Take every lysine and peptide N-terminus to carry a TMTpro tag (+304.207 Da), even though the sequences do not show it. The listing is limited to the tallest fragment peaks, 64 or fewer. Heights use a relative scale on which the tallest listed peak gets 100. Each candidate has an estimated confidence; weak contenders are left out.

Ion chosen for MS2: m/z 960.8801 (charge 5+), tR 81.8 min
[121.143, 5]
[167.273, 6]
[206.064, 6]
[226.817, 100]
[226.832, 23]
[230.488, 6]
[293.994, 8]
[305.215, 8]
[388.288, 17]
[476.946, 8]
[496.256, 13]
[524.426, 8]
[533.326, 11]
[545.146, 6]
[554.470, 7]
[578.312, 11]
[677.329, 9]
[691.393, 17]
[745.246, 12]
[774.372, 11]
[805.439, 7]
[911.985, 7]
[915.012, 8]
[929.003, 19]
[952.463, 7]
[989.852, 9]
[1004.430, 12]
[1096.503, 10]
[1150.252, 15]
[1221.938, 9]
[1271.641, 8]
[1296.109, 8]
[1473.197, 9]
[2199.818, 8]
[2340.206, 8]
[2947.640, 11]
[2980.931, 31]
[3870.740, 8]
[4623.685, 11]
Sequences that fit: {"DSAINEGFNTAKPWADAVISNRPFAGNTGSVDDNDEIQR": 0.60}
Measured neutral mass: 4799.364 Da
Interpreted peaks:
[121.143, 5] unassigned
[167.273, 6] unassigned
[206.064, 6] unassigned
[226.817, 100] unassigned
[226.832, 23] unassigned
[230.488, 6] unassigned
[293.994, 8] unassigned
[305.215, 8] tag ion
[388.288, 17] unassigned
[476.946, 8] unassigned
[496.256, 13] unassigned
[524.426, 8] unassigned
[533.326, 11] unassigned
[545.146, 6] unassigned
[554.470, 7] unassigned
[578.312, 11] b3
[677.329, 9] unassigned
[691.393, 17] b4
[745.246, 12] unassigned
[774.372, 11] y6
[805.439, 7] b5
[911.985, 7] unassigned
[915.012, 8] unassigned
[929.003, 19] b12^2
[952.463, 7] unassigned
[989.852, 9] unassigned
[1004.430, 12] y8
[1096.503, 10] y20^2
[1150.252, 15] unassigned
[1221.938, 9] unassigned
[1271.641, 8] unassigned
[1296.109, 8] unassigned
[1473.197, 9] unassigned
[2199.818, 8] unassigned
[2340.206, 8] unassigned
[2947.640, 11] unassigned
[2980.931, 31] unassigned
[3870.740, 8] unassigned
[4623.685, 11] unassigned

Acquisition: The protease here was trypsin. Measured on Orbitrap Fusion Lumos.